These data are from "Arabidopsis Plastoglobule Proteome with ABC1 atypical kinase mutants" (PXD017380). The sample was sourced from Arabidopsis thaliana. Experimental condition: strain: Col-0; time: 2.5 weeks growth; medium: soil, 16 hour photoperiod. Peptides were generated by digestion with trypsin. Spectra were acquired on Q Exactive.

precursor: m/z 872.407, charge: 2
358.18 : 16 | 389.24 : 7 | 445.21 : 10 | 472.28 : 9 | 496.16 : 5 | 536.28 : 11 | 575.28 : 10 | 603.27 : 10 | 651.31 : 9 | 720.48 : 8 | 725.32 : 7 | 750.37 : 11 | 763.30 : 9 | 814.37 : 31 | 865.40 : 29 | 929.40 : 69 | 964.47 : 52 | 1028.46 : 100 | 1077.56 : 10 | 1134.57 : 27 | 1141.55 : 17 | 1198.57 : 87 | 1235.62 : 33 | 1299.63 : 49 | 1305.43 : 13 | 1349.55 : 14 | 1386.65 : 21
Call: LDESTGIVDYDM[+15.9949]LEK
Probability correct: 99%
Close rivals: none
Molecular formula: C74H118N16O30S
Calculated monoisotopic mass: 1742.7920 Da
Matched intensity: 85%
Bonds covered: 10 of 14
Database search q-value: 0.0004
Precursor neutral mass: 1742.799 Da
Residues whose order the peaks leave open: L1-E3, L13-K15
Fragment annotation: 389.24 y3, 472.28 y4-CH4SO, 536.28 y4, 603.27 b6, 651.31 y5, 750.37 y6-CH4SO, 814.37 y6, 865.40 y7-CH4SO, 929.40 y7, 964.47 y8-CH4SO, 1028.46 y8, 1134.57 y10-CH4SO, 1141.55 y9, 1198.57 y10, 1235.62 y11-CH4SO, 1299.63 y11, 1386.65 y12